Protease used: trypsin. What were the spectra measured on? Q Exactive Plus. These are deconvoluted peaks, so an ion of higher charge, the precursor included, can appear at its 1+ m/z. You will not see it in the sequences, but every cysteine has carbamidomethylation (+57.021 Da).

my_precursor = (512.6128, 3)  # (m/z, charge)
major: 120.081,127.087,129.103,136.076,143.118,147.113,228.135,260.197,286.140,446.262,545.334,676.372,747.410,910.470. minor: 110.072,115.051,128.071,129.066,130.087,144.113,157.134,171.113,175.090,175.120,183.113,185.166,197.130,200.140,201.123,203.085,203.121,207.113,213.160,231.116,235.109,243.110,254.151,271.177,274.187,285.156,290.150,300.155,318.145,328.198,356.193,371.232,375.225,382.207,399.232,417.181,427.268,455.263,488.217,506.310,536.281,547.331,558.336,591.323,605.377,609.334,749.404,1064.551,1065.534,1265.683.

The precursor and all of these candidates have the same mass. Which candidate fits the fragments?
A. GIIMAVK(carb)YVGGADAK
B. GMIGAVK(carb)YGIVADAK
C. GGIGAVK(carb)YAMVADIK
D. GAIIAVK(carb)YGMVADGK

The answer is C, GGIGAVK(carb)YAMVADIK. For the b and y ions, the match counts are 2 for A, 1 for B, 13 for C and 3 for D.

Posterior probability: 0.90
Peak annotations: 115.051 [b2], 129.066 [int. GA], 129.103 [y1-H2O], 130.087 [y1-NH3], 136.076 [imm Y], 143.118 [int. GI-CO], 147.113 [y1], 171.113 [int. GI], 175.090 [int. AM-CO], 200.140 [a3], 203.085 [int. AM], 203.121 [int. MV-CO], 207.113 [int. YA-CO], 228.135 [b3], 231.116 [int. MV], 235.109 [int. YA], 260.197 [y2], 271.177 [int. VK(carb)], 285.156 [b4], 286.140 [int. VAD], 300.155 [int. ADI], 328.198 [a5], 356.193 [b5], 375.225 [y3], 417.181 [int. MVAD], 427.268 [a6], 446.262 [y4], 455.263 [b6], 545.334 [y5], 609.334 [b7-NH3], 676.372 [y6], 747.410 [y7], 910.470 [y8], 1064.551 [y9-NH3]